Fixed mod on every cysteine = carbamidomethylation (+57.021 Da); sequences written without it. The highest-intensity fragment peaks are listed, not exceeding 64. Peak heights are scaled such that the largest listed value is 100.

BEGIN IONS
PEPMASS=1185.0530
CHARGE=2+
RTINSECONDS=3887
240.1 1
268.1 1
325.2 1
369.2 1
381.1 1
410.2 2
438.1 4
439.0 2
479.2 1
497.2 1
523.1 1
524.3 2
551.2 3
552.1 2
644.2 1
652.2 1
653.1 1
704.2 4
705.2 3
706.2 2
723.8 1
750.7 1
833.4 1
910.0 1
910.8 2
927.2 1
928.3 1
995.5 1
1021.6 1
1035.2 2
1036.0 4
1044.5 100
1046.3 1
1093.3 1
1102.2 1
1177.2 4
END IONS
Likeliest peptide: (pyro)-QGDPGITQFYLSMEDELMRR
Certainty: 90%
Molecular formula: C102H157N27O34S2 | Precursor error: +3.7 ppm | Bond coverage: 3 of 19 | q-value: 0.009 | Protein match: Protein translocase subunit SecA (secA, P28366) | Location: 529-548 | Organism: Bacillus subtilis | Observed mass: 2368.091 Da
Assignments: {"y5": 704.2, "b5": 438.1, "b6": 551.2}

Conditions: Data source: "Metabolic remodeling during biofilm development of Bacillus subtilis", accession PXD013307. Sample origin: Bacillus subtilis subsp. subtilis NCIB 3610 = ATCC 6051 = DSM 10. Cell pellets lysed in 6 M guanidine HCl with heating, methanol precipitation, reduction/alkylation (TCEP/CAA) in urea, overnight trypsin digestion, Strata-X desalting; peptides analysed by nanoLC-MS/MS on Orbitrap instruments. Sample conditions: strain: NCIB 3610; material: pellicle biofilm cells; time: 28 h. For digestion, trypsin was used. Dissociation method: HCD. Fragments were measured at unit resolution, so match them within 0.5 m/z.